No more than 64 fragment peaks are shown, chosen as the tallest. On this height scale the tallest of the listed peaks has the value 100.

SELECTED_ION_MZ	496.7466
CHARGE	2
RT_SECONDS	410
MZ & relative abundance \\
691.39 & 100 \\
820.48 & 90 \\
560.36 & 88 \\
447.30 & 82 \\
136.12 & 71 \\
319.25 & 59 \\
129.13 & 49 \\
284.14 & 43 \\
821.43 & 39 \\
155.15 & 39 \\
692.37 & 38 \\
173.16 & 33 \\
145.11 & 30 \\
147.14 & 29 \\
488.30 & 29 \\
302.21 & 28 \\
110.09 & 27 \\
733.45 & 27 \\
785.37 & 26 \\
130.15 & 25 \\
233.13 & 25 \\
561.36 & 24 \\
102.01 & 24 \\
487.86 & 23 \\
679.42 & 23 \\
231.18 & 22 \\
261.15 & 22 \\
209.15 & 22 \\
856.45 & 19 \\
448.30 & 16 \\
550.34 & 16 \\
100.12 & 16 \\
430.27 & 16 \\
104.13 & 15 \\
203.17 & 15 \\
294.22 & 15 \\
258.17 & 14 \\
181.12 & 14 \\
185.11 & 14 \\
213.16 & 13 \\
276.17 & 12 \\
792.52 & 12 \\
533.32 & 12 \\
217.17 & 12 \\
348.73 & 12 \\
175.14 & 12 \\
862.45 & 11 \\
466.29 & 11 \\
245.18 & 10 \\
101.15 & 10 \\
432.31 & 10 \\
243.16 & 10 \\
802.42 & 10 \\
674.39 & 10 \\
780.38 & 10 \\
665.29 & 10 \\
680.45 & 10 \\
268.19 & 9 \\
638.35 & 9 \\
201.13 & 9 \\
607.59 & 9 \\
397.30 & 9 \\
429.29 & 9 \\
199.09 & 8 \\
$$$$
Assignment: ATEMLQGSR
Reliability: near certain, 99%
Formula: C39H69N13O15S
Calculated mass: 991.4757 Da
Precursor mass error: +3.0 ppm
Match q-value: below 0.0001
From protein: Succinate--CoA ligase (ADP-forming) (Nmar_1123, A9A4P1)
Position in protein: 340-348
Taxon: Nitrosopumilus maritimus
Measured neutral mass: 991.479 Da
Explained peaks: y1 (175.14), y3 (319.25), y4 (447.30), y5 (560.36), y6 (691.39), y7 (820.48), b2 (173.16), b3 (302.21), b6 (674.39), y2-NH3 (245.18), y4-H2O (429.29), y4-NH3 (430.27), y7-H2O (802.42), b2-H2O (155.15), b3-H2O (284.14), a2 (145.11), parent-H2O 2+ (487.86), imm(M) (104.13), y4 M+1 (448.30), y5 M+1 (561.36), y6 M+1 (692.37), y7 M+1 (821.43)

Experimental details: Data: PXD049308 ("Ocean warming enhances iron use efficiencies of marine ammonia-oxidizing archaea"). Taxon: Nitrosopumilus maritimus SCM1. Sample details: strain: SCM1; material: whole cells; medium: trace metal clean medium with 1 mM ammonia. Cleaved with trypsin. Acquisition instrument: Orbitrap Fusion. Fragment m/z values are accurate only to about 0.5.